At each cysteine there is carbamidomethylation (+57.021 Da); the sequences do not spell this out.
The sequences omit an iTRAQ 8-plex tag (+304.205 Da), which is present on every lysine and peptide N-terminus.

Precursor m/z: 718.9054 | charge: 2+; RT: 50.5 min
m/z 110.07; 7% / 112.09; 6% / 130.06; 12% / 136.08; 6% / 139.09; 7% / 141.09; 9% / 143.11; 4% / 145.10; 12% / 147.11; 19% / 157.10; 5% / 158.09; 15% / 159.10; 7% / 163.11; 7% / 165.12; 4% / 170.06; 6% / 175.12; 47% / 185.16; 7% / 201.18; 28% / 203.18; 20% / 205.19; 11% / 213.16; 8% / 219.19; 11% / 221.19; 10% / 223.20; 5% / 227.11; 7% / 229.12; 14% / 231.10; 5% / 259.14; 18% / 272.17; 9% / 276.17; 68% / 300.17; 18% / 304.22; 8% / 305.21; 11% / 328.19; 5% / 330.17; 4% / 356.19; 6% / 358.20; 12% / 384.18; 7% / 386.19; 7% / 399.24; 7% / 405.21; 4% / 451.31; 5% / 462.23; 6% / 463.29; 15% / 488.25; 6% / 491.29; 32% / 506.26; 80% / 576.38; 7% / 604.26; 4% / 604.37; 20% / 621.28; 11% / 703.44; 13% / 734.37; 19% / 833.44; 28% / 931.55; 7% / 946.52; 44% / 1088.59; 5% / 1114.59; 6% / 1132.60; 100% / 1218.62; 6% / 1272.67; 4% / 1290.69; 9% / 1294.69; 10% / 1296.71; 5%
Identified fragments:
* 175.12 = y1
* 276.17 = y2
* 405.21 = y3
* 506.26 = y4
* 621.28 = y5
* 734.37 = y6
* 833.44 = y7
* 946.52 = y8
* 491.29 = b1
* 604.37 = b2
* 703.44 = b3
* 931.55 = b5
* 158.09 = y1-NH3
* 259.14 = y2-NH3
* 488.25 = y4-H2O
* 604.26 = y5-NH3
* 463.29 = a1
* 576.38 = a2
* 185.16 = LV-CO internal
* 213.16 = LV internal
* 229.12 = LD internal
* 231.10 = TE internal
* 328.19 = VLD internal
* 112.09 = immonium R-NH3
Sequence: WLVLDTETR
Posterior probability: 99%
Calculated monoisotopic mass: 1435.7978 Da
Precursor mass error: -1.1 ppm
Matched intensity: 52%
Backbone bonds with an ion: 8 of 8
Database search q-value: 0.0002

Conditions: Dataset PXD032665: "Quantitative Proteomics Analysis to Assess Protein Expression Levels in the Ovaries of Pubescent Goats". Material from Capra hircus was analysed. Protease used: trypsin. MS/MS acquired on Q Exactive HF.